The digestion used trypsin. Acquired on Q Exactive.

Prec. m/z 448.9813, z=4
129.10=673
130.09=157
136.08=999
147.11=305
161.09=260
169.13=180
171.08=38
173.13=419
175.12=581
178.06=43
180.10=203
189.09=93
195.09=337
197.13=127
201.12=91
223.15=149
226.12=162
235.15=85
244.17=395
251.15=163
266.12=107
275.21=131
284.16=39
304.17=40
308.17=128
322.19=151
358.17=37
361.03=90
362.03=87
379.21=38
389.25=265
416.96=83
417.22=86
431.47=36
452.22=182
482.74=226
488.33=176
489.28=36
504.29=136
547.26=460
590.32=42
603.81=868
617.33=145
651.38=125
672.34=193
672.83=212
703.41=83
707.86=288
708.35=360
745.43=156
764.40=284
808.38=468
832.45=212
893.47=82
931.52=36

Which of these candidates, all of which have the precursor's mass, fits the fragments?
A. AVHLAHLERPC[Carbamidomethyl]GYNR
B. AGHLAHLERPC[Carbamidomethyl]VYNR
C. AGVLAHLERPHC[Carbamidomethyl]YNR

AGHLAHLERPC[Carbamidomethyl]VYNR, labeled B.

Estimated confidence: 0.99
Ion assignments: {"136.08": "imm Y", "175.12": "y1+", "195.09": "internal GH", "223.15": "internal HL-CO", "251.15": "internal HL", "266.12": "b3+", "308.17": "internal GHL", "322.19": "internal HLA", "379.21": "b4+", "416.96": "y13++++", "417.22": "y13++++ isotope", "452.22": "y3+", "482.74": "y7++", "547.26": "y8++", "603.81": "y9++", "672.34": "y10++", "672.83": "y10++ isotope", "707.86": "y11++", "708.35": "y11++ isotope", "764.40": "y12++", "808.38": "y6+"}